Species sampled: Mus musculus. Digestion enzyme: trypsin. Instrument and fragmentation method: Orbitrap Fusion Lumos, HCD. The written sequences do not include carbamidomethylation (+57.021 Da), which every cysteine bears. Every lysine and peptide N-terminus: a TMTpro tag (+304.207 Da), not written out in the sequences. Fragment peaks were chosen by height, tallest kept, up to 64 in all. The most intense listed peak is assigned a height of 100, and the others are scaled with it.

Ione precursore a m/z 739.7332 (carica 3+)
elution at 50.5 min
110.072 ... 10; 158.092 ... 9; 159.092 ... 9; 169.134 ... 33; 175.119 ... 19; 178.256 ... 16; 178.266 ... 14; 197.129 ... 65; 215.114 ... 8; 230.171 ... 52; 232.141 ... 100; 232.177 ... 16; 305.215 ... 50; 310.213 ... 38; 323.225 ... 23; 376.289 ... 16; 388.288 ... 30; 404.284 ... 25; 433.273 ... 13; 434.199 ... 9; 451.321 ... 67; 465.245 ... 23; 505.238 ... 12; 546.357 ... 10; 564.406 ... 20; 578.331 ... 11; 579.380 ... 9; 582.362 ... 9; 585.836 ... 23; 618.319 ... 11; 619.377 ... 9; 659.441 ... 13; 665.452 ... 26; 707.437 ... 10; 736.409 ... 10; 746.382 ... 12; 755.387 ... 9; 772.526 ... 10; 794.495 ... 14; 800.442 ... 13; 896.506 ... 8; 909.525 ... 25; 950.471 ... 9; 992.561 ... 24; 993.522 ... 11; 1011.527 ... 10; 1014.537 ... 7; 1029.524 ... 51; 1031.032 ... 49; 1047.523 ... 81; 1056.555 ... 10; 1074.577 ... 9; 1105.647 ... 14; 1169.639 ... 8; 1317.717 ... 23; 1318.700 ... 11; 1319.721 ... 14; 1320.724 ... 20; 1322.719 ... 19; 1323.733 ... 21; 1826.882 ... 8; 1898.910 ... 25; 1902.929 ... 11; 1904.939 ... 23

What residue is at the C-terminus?
R (arginine).

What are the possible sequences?
  CICKPGFQLASDGR, high, 99%

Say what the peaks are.
232.141	y2
1047.523	y10
1029.524	y10-H2O
305.215	cleaved tag
585.836	b4^2
465.245	b1
175.119	y1
800.442	b8^2
505.238	y5
746.382	y7
993.522	b12^2
618.319	y6
578.331	b2
736.409	b7^2
950.471	y9
434.199	y4
158.092	y1-NH3
215.114	y2-NH3

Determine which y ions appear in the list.
y1, y2, y4, y5, y6, y7, y9 and y10.

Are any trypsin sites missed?
Missed cleavages: none.

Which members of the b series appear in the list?
b1, b2, b4, b7, b8 and b12.

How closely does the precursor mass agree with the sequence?
Against the calculated m/z of 739.7303, the error is +3.9 ppm.